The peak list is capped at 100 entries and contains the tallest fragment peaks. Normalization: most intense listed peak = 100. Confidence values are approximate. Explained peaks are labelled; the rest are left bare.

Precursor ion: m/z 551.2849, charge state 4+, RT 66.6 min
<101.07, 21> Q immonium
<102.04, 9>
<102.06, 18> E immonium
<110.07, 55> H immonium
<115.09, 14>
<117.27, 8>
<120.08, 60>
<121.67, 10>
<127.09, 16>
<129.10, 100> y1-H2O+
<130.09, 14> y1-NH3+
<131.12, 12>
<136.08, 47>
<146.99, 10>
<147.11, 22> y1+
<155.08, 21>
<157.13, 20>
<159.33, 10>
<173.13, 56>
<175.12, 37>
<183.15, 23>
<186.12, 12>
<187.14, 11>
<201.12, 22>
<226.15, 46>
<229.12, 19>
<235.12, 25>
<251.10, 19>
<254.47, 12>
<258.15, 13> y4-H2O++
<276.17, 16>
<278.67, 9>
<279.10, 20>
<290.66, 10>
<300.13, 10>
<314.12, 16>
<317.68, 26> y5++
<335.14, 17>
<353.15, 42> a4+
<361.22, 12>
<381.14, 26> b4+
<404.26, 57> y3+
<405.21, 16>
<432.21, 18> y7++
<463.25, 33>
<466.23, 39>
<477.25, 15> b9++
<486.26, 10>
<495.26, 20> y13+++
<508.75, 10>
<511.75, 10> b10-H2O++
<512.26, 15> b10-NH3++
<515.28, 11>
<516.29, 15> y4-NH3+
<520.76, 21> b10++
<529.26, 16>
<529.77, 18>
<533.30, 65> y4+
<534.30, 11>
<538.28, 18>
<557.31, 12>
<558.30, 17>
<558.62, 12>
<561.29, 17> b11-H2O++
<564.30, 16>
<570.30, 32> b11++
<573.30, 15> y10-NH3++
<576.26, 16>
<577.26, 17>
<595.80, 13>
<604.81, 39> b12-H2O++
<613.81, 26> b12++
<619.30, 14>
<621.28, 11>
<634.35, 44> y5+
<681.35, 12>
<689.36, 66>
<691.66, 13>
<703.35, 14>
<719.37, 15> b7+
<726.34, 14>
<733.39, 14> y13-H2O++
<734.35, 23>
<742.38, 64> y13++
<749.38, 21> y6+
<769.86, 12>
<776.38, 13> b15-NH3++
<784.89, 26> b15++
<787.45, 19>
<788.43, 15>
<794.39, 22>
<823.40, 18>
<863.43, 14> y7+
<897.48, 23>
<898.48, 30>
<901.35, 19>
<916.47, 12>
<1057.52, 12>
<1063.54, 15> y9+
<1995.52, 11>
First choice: [-17.0265]-QDGPLPKPHSVSLNDTETRK - 0.99
Elemental formula: C94H152N28O33; Theoretical neutral mass: 2201.1077 Da; Precursor error: +1.3 ppm; Share of listed intensity explained: 42%; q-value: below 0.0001; Protein: Vesicle-associated membrane protein-associated protein A (Vapa, Q9WV55); Measured neutral mass: 2201.110 Da

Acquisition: The sample analysed here came from Mus musculus. Conditions of this sample: genotype: wild type; material: spleen; extract: integral membrane fraction (carbonate-extracted); time: adult. The proteins had been digested by trypsin.